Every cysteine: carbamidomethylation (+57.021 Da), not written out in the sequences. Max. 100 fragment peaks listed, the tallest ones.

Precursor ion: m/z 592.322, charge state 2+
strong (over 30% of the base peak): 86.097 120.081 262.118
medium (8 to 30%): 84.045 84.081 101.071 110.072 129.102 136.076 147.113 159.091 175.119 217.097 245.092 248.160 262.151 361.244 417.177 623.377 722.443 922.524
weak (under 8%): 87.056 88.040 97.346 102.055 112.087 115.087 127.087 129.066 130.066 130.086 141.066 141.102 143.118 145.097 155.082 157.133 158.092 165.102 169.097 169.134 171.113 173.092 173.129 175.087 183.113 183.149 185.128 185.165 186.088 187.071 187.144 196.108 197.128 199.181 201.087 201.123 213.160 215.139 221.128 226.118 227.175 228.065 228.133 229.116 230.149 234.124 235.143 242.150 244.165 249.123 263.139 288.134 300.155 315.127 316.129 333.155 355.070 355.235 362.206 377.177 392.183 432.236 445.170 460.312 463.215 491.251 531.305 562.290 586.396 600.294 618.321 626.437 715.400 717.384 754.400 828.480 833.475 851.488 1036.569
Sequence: FNAEVYVLTK
Confidence: 99%
Matched intensity: 69%
Backbone bonds with an ion: 9 of 9
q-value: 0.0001
Measured neutral mass: 1182.629 Da
Interpreted peaks: 120.08 is immonium F, 86.10 is immonium L/I, 262.12 is b2, 129.10 is y1-H2O, 136.08 is immonium Y, 84.08 is immonium K-NH3, 361.24 is y3, 722.44 is y6, 245.09 is b2-NH3, 922.52 is y8, 248.16 is y2, 623.38 is y5, 147.11 is y1, 84.05 is immonium E-H2O, 851.49 is y7, 263.14 is internal VY, 460.31 is y4, 333.16 is b3, 130.09 is y1-NH3, 300.16 is internal AEV, 102.06 is immonium E, 362.21 is internal VYV, 234.12 is a2, 158.09 is internal NA-CO, 185.17 is internal VL-CO, 186.09 is internal NA, 445.17 is b4-NH3, 173.09 is internal AE-CO, 201.09 is internal AE, 235.14 is internal VY-CO, 1036.57 is y9, 215.14 is internal LT, 197.13 is internal LT-H2O, 87.06 is immonium N, 201.12 is internal EV-CO, 491.25 is internal EVYV, 213.16 is internal VL, 392.18 is internal EVY, 230.15 is y2-H2O, 316.13 is b3-NH3, 833.48 is y7-H2O, 229.12 is internal EV, 187.14 is internal LT-CO, 315.13 is internal NAE

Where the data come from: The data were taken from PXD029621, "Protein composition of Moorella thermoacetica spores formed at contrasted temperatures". Species sampled: Moorella thermoacetica ATCC 39073. Conditions of this sample: strain: ATCC 39073; material: spores; treatment: sporulation at 55 °C; medium: meat liver agar; extract: total spore protein extract. The proteins underwent trypsin digestion. Acquired on Exactive Plus with HCD.